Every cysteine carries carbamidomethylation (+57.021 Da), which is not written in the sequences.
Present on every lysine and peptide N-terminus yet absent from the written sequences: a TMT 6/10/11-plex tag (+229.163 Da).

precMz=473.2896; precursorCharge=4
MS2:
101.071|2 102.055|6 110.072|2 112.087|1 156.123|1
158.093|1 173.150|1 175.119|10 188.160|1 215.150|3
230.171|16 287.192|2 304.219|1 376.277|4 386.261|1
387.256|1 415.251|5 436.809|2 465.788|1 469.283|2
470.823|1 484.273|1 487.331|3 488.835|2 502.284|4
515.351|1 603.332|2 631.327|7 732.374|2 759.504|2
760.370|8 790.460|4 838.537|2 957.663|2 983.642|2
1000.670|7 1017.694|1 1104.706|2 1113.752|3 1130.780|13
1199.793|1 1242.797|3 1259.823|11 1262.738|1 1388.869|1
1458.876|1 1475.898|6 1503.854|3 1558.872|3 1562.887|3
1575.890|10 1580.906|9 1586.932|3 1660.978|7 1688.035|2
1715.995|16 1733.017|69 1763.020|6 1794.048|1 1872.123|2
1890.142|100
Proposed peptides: {"GQSEEIQKKR": "99%"}
PTMs: only the fixed ones; Calculated monoisotopic mass: 1889.1303 Da; Mass error: -0.5 ppm; Matched intensity: 57%; Bonds covered: 7 of 9; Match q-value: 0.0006; Source protein: Large ribosomal subunit protein eL24 (RPL24, P83731); Position in protein: 62-71; Residues whose order the peaks leave open: Q7-K9
Peak labels:
101.07,Q immonium
102.06,E immonium
112.09,R-NH3 immonium
158.09,y1-NH3
175.12,y1
230.17,whole tag
287.19,b1
387.26,a2
415.25,b2
436.81,y3-NH3 2+
484.27,b3-H2O
502.28,b3
515.35,y2-NH3
603.33,a4
631.33,b4
732.37,a5
760.37,b5
1000.67,y4-NH3
1017.69,y4
1113.75,y5-NH3
1130.78,y5
1242.80,y6-NH3
1259.82,y6
1388.87,y7
1458.88,y8-NH3
1475.90,y8
1586.93,y9-NH3
1890.14,parent

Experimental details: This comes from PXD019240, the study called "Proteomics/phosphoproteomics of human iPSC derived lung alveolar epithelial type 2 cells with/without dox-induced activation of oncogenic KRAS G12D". Sample source (organism): Homo sapiens. Sample conditions: strain: iPSC line with NKX2-1 GFP and SFTPC tdTomato reporters; material: iPSC-derived alveolar epithelial type 2 cells; genotype: doxycycline-inducible KRAS G12D in AAVS1; extract: whole proteome; tmt mix: doxycycline vs vehicle. Enzymatic digestion was performed using trypsin. Spectrometer: Q Exactive HF-X. Fragment peaks have been charge-reduced to 1+ wherever their charge could be determined.